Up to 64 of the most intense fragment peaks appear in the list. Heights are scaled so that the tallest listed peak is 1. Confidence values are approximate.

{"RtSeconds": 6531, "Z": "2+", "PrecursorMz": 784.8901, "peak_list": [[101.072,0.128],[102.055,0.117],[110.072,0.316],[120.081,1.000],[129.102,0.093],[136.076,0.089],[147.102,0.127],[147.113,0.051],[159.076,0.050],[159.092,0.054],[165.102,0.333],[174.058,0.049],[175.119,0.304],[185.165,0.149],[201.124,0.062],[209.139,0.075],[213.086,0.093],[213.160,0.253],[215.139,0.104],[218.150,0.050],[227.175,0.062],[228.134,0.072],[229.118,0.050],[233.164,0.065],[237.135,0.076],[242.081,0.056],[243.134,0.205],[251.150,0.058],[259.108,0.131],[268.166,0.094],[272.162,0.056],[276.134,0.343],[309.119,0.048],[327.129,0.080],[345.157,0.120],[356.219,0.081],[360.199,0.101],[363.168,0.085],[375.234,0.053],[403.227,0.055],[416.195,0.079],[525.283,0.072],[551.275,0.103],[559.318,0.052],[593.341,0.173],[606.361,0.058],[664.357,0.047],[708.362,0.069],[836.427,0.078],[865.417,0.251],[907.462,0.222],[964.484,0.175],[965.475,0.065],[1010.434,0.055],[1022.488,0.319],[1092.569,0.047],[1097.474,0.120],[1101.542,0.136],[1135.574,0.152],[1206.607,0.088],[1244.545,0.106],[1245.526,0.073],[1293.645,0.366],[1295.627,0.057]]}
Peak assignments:
101.072 → immonium Q
120.081 → immonium F
159.076 → internal-SA
175.119 → y1
201.124 → internal-SI
229.118 → internal-ID
259.108 → b2-NH3
272.162 → internal-SAI
276.134 → b2
345.157 → b3-H2O
363.168 → b3
375.234 → y3
416.195 → b4-H2O
593.341 → y5
708.362 → y6
836.427 → y7
907.462 → y8
1022.488 → y9
1135.574 → y10
1206.607 → y11
1293.645 → y12
Candidates: {"FQSAIDAQDAFSIR": "secure, 99%"}
Elemental formula: C69H105N19O23
Backbone bonds with an ion: 10 of 13
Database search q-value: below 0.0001
Taxon: Chlamydomonas reinhardtii
Precursor neutral mass: 1567.766 Da

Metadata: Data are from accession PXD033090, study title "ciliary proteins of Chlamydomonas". The origin of the sample is Chlamydomonas reinhardtii. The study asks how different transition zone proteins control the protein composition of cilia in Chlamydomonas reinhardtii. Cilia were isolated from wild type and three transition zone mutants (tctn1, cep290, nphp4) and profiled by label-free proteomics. Conditions of this sample: strain: 21gr (CC-1690, mt+); genotype: wild type; material: cilia. Enzyme used for proteolysis: trypsin. Instrument used: Q Exactive HF. Fragmentation used: HCD.